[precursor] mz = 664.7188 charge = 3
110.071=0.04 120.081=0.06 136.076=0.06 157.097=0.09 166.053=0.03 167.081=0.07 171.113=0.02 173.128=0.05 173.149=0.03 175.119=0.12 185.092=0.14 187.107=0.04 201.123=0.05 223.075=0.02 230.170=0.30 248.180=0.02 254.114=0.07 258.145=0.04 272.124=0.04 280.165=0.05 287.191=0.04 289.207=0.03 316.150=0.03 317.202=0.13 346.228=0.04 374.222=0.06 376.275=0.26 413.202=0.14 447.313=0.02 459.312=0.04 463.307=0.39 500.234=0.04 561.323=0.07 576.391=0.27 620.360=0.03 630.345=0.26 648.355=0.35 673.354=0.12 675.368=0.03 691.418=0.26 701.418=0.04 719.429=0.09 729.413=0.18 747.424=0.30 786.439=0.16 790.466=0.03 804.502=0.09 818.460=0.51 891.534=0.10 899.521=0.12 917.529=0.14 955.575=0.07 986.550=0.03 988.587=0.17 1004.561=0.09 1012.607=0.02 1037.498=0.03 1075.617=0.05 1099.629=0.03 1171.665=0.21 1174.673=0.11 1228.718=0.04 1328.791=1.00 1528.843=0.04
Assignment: (tmt)-SPFSVAVSPSLDLSK(tmt)
ID confidence: 99%
Alternative assignments: n/a
Modifications: a TMT 6/10/11-plex tag on the N-terminus and a TMT 6/10/11-plex tag on K15
Precursor error: +0.0 ppm
Explained intensity: 67%
Cleavages seen: 13 of 14
Protein: Filamin-A (FLNA, P21333)
Location: 959-973
Species: Homo sapiens
Stretches of unproven order: P2-F3
Ion assignments:
ion	m/z
b6	818.460
y2	463.307
b4	648.355
b5	747.424
tag ion	230.170
y3	576.391
b4-H2O	630.345
y1	376.275
y4	691.418
b5-H2O	729.413
y7	988.587
SP internal	185.092
b7	917.529
PSLD internal	413.202
b1	317.202
b7-H2O	899.521
y6	891.534
SP-CO internal	157.097
a5	719.429
b8	1004.561
y5	804.502
SPS-H2O internal	254.114
SP-H2O internal	167.081
b3	561.323
Imm-F	120.081
y8	1075.617
SL internal	201.123
SL-CO internal	173.128
SV internal	187.107
SPS internal	272.124
SVA internal	258.145
a4	620.360
a6	790.466
a1	289.207
SLD internal	316.150
b8-H2O	986.550
VA internal	171.113

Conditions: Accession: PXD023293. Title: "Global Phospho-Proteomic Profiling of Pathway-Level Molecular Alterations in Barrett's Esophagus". This one is from Homo sapiens. Conditions of this sample: material: esophageal biopsy; multiplexed: Barrett's esophagus, paired adjacent normal and non-Barrett's control biopsies. Cleavage enzyme: trypsin. The data come from Q Exactive HF-X. Processing: isotope clusters collapsed and converted to charge 1; other peaks left as measured.